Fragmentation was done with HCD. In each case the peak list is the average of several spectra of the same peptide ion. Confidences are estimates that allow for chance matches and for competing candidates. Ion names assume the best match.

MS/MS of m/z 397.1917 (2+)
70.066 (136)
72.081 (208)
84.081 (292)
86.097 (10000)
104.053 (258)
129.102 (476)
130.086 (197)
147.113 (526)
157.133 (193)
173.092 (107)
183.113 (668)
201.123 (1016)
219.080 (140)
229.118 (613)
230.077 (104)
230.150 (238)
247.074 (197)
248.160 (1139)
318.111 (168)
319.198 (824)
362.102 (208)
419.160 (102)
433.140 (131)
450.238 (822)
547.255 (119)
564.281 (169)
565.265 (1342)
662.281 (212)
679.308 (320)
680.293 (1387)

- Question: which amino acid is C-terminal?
  The residue is lysine (K).

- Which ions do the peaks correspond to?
  84.081 [Imm-K-NH3]; 86.097 [Imm-L/I]; 104.053 [Imm-M]; 129.102 [y1-H2O]; 130.086 [y1-NH3]; 147.113 [y1]; 173.092 [int AT]; 201.123 [a2]; 219.080 [int N(+0.98)M-CO]; 229.118 [b2]; 230.150 [y2-H2O]; 247.074 [int N(+0.98)M]; 248.160 [y2]; 318.111 [int N(+0.98)MA]; 319.198 [y3]; 362.102 [int DN(+0.98)M]; 419.160 [int N(+0.98)MAT]; 433.140 [int DN(+0.98)MA]; 450.238 [y4]; 547.255 [y5-H2O]; 565.265 [y5]; 662.281 [y6-H2O]; 680.293 [y6]

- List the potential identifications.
  LDN(+0.98)MATK
Assignment confidence: near certain

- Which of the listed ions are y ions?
  y1, y2, y3, y4, y5 and y6.